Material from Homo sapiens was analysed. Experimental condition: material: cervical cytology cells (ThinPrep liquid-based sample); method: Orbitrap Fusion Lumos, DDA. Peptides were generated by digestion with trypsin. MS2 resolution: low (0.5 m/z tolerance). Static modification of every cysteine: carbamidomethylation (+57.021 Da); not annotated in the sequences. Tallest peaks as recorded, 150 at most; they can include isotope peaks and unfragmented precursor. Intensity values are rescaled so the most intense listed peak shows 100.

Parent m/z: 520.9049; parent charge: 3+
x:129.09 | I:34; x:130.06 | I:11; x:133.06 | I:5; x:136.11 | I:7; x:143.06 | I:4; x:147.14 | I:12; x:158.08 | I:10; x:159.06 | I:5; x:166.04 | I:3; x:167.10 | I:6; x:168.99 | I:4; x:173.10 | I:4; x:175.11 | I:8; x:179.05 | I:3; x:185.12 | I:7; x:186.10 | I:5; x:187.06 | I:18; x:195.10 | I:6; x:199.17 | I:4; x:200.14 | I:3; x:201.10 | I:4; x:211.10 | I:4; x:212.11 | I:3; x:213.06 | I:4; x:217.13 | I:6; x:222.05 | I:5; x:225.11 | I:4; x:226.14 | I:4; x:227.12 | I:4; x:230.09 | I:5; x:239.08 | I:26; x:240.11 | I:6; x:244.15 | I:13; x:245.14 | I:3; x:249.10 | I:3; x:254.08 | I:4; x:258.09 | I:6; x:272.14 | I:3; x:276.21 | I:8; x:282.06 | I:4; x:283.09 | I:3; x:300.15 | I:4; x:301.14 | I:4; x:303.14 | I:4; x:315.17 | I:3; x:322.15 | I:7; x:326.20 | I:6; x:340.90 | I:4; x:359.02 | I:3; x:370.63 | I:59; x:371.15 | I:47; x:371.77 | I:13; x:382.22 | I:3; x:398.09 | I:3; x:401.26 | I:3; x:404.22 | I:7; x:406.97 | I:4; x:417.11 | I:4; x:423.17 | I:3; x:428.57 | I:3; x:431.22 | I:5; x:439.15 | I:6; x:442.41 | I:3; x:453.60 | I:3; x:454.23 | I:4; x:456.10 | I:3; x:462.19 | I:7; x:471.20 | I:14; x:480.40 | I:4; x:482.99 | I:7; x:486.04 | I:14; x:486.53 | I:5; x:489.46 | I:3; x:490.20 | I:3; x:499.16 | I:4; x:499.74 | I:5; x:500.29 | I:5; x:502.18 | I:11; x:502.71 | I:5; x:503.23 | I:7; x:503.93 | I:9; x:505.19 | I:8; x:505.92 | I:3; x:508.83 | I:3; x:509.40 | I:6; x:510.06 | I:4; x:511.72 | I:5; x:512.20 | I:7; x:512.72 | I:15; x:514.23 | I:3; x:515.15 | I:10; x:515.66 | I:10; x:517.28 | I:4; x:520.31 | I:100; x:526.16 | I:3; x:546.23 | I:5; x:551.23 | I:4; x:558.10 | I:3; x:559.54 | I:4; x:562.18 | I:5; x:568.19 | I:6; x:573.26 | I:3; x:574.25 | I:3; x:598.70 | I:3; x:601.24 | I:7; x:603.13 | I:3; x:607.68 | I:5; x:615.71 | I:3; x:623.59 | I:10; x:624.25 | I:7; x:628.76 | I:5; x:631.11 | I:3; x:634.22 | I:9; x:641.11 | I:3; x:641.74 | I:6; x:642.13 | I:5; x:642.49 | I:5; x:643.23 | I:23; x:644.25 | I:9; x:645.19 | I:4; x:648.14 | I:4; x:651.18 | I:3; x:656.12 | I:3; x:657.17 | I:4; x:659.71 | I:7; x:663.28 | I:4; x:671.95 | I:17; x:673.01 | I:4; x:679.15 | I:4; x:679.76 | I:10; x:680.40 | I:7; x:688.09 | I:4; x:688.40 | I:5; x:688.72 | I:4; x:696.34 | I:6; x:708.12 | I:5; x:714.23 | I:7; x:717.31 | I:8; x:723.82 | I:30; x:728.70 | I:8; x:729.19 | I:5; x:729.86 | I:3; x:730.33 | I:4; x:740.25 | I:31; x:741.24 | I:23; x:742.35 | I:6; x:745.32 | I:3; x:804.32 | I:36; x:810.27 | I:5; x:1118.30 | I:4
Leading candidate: NAEKDFCKEYEK
Conf.: 99%
Molecular formula: C67H101N17O24S
Error: +0.2 ppm
Explained intensity: 15%
Cleavages seen: 8 of 11
Neutral mass: 1559.693 Da
Residues the ladder does not order: A2-E3, K4-D5, F6-C7
Annotated peaks: 147.14: y1 +K, 276.21: y2 +E, 439.15: y3 +Y, 568.19: y4 +E, 696.34: y5 +K, 502.18: y7 2+ +FC, 723.82: y11 2+, 315.17: b3 +NAE, 643.23: b10 2+, 129.09: y1-H2O, 158.08: a2 or b3 2+, 679.76: y10-NH3 2+ or y10-H2O 2+, 515.15: precursor-H2O 3+, 136.11: immonium Y